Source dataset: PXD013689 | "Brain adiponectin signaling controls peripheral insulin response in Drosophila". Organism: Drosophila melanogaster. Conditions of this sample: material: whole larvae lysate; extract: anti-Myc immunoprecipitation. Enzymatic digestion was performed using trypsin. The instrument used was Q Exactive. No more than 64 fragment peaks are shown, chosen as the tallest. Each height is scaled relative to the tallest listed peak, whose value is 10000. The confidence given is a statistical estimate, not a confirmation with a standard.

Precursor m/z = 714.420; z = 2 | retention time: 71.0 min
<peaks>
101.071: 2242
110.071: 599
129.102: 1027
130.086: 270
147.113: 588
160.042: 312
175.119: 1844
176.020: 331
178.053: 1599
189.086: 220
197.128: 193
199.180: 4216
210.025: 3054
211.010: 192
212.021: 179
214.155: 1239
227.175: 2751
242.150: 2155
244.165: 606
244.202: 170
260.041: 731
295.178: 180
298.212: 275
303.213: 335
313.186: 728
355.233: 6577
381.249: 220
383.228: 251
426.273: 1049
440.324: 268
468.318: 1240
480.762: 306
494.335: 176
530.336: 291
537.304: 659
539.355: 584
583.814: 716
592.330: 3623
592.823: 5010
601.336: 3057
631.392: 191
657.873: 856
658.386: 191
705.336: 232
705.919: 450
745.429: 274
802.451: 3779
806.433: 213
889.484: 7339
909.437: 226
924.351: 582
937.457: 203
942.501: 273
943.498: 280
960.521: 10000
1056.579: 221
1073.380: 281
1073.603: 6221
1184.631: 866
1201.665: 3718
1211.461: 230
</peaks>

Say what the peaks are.
y_1 +R 175.119
y_2 +K 303.213
y_4 +NL 530.336
y_5 +T 631.392
y_6 +N 745.429
y_7 +G 802.451
y_8 +S 889.484
y_9 +A 960.521
y_9(2+) 480.762
y_10 +L 1073.603
y_10(2+) 537.304
y_11 +Q 1201.665
y_11(2+) 601.336
y_12(2+) +I 657.873
b_2 +LI 227.175
b_3 +Q 355.233
b_4 +L 468.318
b_5 +A 539.355
y_9-18 942.501
y_9-17 943.498
y_10-17 1056.579
y_11-17 1184.631
y_11-18(2+) 592.330
y_11-17(2+) 592.823
a_2 199.180
a_4 440.324
int IQ-28 214.155
int IQ 242.150
int QLA 313.186
int IQLA 426.273
immonium Q 101.071

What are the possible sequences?
LIQLASGNTNLKR
Estimated probability: 99%
Also possible: none

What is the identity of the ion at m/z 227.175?
That's b_2 at m/z 227.175, in other words the first 2 residues (LI), charge 1+.

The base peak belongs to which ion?
m/z 960.521 corresponds to y_9, i.e. the last 9 residues (ASGNTNLKR), charge 1+.

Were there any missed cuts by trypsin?
Count: 1. Location: after K12.